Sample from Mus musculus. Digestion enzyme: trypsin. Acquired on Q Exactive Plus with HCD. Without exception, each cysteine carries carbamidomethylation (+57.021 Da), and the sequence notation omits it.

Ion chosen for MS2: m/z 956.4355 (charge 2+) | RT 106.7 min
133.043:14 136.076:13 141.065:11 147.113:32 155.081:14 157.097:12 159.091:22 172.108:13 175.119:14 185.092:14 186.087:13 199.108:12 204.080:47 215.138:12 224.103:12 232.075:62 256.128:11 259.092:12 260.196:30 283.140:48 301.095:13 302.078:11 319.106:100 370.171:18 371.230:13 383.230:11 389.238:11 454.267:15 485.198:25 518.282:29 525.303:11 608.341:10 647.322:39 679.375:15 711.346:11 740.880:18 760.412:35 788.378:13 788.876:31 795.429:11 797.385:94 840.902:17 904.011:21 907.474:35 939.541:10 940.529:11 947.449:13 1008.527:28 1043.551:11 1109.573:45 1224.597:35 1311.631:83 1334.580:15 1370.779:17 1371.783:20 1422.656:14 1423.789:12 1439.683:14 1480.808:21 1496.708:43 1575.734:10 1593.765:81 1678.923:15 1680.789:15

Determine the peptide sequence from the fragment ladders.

For the precursor at m/z 956.4355 in charge state 2+, the neutral mass is 1910.856 Da.

Stepping through the y ions from the C-terminus, beginning from water plus a proton (19.018):
y1 147.113: +128.095 = K
y2 260.196: +113.083 = L/I
y3 389.238: +129.042 = E
y4 518.282: +129.044 = E
y5 647.322: +129.040 = E
y6 760.412: +113.090 = L/I
y7 907.474: +147.062 = F
y8 1008.527: +101.053 = T
y9 1109.573: +101.046 = T
y10 1224.597: +115.024 = D
y11 1311.631: +87.034 = S
y12 1439.683: +128.052 = Q
y13 1496.708: +57.025 = G
y14 1593.765: +97.057 = P
y15 1680.789: +87.024 = S
Delta mass, final y ion to intact peptide (MH+): 231.07 = a gap (could be A + C(+57.02), in either order)

b series, reading in from the N-terminus, initial value a proton (1.007):
b2 232.075: +231.068 = a gap (could be A + C(+57.02), in either order)
b3 319.106: +87.031 = S

From these steps alone: (231.068 Da)SPGQSDTTFLEEELK. Any L could be I.

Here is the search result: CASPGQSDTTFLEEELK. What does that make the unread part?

231.068 = C[+57.0215]A (calculated 231.068)
Its calculated mass is 1910.857 Da, and the precursor gives 1910.856.

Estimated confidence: 0.99
Peak assignments: 133.04 a1; 147.11 y1; 155.08 int. PG; 157.10 int. SP-CO; 185.09 int. SP; 186.09 int. GQ; 204.08 a2; 232.08 b2; 256.13 int. ASP; 259.09 int. EE; 260.20 y2; 283.14 int. PGQ; 301.10 b3-H2O; 319.11 b3; 370.17 int. SPGQ; 371.23 y3-H2O; 389.24 y3; 485.20 int. PGQSD; 518.28 y4; 647.32 y5; 711.35 y12-H2O^2+; 760.41 y6; 788.38 y14-H2O^2+; 788.88 y14-NH3^2+; 797.39 y14^2+; 840.90 y15^2+; 907.47 y7; 1008.53 y8; 1109.57 y9; 1224.60 y10; 1311.63 y11; 1422.66 y12-NH3; 1439.68 y12; 1496.71 y13; 1593.77 y14; 1680.79 y15